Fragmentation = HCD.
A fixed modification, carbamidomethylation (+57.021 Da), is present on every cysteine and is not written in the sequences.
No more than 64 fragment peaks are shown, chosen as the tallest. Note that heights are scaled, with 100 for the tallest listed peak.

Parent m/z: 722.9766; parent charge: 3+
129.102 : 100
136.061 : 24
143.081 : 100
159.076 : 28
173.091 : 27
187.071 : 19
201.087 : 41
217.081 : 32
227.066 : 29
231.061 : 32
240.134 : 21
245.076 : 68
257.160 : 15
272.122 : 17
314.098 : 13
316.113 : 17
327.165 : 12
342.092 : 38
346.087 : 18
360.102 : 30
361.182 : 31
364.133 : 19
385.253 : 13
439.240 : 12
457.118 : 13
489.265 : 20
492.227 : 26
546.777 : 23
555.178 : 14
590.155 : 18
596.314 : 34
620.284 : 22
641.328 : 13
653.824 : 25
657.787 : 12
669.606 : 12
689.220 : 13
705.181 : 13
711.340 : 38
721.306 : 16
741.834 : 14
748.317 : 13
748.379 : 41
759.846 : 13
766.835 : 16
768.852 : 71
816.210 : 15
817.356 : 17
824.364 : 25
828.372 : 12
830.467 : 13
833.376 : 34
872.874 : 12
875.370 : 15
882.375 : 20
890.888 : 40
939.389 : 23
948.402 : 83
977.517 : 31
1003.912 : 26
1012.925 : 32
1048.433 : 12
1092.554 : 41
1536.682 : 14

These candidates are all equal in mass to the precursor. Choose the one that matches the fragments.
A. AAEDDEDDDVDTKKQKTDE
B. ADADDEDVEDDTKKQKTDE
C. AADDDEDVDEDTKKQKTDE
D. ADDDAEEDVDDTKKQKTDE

Option A: AAEDDEDDDVDTKKQKTDE. Matched b and y fragment ions: 20 for A, 10 for B, 11 for C and 12 for D.

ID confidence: high
Annotation: 143.081 -> b2; 948.402 -> y16++; 768.852 -> y13++; 245.076 -> y2-H2O; 1092.554 -> y9; 201.087 -> int(AE); 748.379 -> y6; 890.888 -> y15++; 711.340 -> y12++; 342.092 -> int(EDD-H2O); 596.314 -> y10++; 833.376 -> y14++; 217.081 -> int(DT); 231.061 -> int(DD); 1012.925 -> y17++; 977.517 -> y8; 360.102 -> int(EDD); 173.091 -> int(AE-CO); 492.227 -> y4; 1003.912 -> y17-H2O++; 653.824 -> y11++; 824.364 -> y14-H2O++; 546.777 -> y9++; 939.389 -> y16-H2O++; 620.284 -> y5; 882.375 -> y15-NH3++; 489.265 -> y8++; 364.133 -> y3; 346.087 -> int(DDD); 272.122 -> b3; 316.113 -> int(AED); 257.160 -> int(KQ); 1536.682 -> y13; 759.846 -> y13-H2O++; 385.253 -> int(KKQ); 1048.433 -> y18++